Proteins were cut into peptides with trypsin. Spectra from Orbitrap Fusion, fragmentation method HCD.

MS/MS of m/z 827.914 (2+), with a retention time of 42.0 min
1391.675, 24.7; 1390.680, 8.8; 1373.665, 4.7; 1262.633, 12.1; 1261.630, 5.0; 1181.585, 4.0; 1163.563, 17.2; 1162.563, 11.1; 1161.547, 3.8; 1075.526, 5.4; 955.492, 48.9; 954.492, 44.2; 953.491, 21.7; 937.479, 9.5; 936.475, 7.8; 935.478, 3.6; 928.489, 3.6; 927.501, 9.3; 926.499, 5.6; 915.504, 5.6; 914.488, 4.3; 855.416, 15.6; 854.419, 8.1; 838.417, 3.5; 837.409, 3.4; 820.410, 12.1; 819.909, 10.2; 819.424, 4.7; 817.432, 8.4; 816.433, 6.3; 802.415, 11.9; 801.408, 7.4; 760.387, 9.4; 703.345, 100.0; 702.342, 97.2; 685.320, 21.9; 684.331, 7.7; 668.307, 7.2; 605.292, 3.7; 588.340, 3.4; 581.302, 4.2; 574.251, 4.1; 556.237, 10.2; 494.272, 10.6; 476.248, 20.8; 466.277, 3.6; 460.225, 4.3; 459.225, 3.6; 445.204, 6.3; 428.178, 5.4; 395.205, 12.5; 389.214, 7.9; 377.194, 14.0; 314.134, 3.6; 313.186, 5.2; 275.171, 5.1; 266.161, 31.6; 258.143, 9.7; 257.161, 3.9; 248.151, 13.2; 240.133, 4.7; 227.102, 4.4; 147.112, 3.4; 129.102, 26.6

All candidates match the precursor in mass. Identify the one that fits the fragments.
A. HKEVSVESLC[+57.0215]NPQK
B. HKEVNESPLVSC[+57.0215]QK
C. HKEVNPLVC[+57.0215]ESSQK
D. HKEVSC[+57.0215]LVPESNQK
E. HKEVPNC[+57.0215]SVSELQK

Choose D, HKEVSC[+57.0215]LVPESNQK. Totals of matched b and y ions: 7 for A, 6 for B, 6 for C, 15 for D and 6 for E.

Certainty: 99%
Interpreted peaks:
129.102,y1-H2O
147.112,y1
227.102,internal PE
248.151,b2-H2O
257.161,y2-H2O
258.143,y2-NH3
266.161,b2
275.171,y2
314.134,internal PES
377.194,b3-H2O
389.214,y3
395.205,b3
428.178,internal PESN
459.225,y4-NH3
460.225,internal VSC[+57.0215]L
466.277,a4
476.248,y4
494.272,b4
556.237,internal PESNQ
581.302,b5
605.292,y5
684.331,y6-H2O
685.320,y6-NH3
702.342,y6
801.408,y7
854.419,b7
914.488,y8
935.478,b8-H2O
953.491,b8
1161.547,y10
1162.563,b10-NH3